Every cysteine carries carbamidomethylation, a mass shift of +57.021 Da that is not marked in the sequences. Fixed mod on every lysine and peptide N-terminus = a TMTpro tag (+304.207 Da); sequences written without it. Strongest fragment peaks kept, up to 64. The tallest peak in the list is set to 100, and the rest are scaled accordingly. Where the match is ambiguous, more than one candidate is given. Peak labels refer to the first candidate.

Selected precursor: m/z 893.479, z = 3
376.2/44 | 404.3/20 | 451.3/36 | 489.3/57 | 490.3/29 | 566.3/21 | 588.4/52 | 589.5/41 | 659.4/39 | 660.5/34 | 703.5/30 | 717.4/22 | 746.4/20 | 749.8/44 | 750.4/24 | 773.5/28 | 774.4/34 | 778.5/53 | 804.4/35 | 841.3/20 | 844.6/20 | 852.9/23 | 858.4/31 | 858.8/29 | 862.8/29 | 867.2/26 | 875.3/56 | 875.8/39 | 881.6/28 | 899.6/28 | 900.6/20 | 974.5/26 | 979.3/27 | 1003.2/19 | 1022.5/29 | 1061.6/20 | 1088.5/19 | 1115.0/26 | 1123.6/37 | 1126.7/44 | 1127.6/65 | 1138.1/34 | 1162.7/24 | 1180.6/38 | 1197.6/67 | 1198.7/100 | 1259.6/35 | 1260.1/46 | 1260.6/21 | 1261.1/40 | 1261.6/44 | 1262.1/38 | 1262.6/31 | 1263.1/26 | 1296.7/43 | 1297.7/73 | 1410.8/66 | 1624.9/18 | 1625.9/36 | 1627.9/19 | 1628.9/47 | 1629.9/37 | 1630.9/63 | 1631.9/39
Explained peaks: 451.3: y_1 +K; 566.3: y_2 +D; 703.5: y_3 +H; 804.4: y_4 +T; 974.5: y_6 +GL; 1061.6: y_7 +S; 749.8: y_11 2+; 778.5: y_12 2+ +G; 1088.5: y_17 2+; 1138.1: y_18 2+ +V; 404.3: b_1 +V; 746.4: b_4 +VGW; 875.3: b_5 +E; 1022.5: b_6 +F; 1123.6: b_7 +T; 1180.6: b_8 +G; 852.9: b_13 2+; 881.6: b_14 2+ +G; 1115.0: b_18 2+; 899.6: y_5-H2O; 1162.7: b_8-H2O; 376.2: a_1; 900.6: y_5-H2O isotope
Leading candidate: VVGWEFTGPGPWSGLTHDK
Reliability: secure
PTMs: only the fixed ones; Elemental formula: C113[13C]14H186N26[15N]4O33; Monoisotopic mass: 2677.4150 Da; Share of listed intensity explained: 31%; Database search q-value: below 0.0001; Protein: Putative secreted protein (KY5_6630, A0A291QJB6); Measured neutral mass: 2677.415 Da; Residues the ladder does not order: G3-W4, P9-W12

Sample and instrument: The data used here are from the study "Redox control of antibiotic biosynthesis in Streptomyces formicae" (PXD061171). Organism: Streptomyces formicae. The sample: material: whole-cell biomass; medium: SFM agar; time: 5 days growth. The peptides result from digestion with trypsin. Fragmentation was carried out by CID, with Orbitrap Eclipse as the instrument. MS2 resolution: low (0.5 m/z tolerance).